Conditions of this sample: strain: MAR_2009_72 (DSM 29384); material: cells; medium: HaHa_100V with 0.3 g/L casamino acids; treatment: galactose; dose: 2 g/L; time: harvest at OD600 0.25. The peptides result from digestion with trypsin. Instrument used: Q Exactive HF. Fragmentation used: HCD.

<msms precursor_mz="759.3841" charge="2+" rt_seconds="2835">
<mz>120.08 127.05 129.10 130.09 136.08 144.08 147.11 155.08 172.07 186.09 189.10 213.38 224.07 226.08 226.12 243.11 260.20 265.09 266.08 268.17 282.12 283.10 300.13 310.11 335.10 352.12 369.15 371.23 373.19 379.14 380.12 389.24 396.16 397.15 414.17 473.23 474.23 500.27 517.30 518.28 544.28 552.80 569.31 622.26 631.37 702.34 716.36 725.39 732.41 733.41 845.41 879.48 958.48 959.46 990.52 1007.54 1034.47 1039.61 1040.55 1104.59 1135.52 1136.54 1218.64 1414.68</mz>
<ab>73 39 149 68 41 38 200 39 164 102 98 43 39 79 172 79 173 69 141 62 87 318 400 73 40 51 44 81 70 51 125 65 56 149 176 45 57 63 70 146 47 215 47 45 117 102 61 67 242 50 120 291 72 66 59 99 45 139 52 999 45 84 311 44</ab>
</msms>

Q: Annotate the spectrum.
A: [(147.11, "y1+"), (260.20, "y2+"), (389.24, "y3+"), (518.28, "y4+"), (631.37, "y5+"), (732.41, "y6+"), (879.48, "y7+"), (1007.54, "y8+"), (1104.59, "y9+"), (552.80, "y9++"), (1218.64, "y10+"), (172.07, "b2+"), (300.13, "b3+"), (414.17, "b4+"), (129.10, "y1-H2O+"), (130.09, "y1-NH3+"), (371.23, "y3-H2O+"), (990.52, "y8-NH3+"), (544.28, "y9-NH3++"), (282.12, "b3-H2O+"), (283.10, "b3-NH3+"), (396.16, "b4-H2O+"), (397.15, "b4-NH3+"), (622.26, "b6-NH3+"), (144.08, "a2+"), (186.09, "int(GQ)"), (226.12, "int(PQ)"), (243.11, "int(QN)"), (373.19, "int(PQF)"), (473.23, "int(TLEE)"), (474.23, "int(PQFT)"), (716.36, "int(PQFTLE)"), (120.08, "imm F")]

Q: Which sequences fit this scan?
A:
* NGQNPQFTLEEIK | 99%

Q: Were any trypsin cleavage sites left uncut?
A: Count: 0.

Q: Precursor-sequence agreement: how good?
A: Theoretical m/z 759.3834; mass error +1.0 ppm.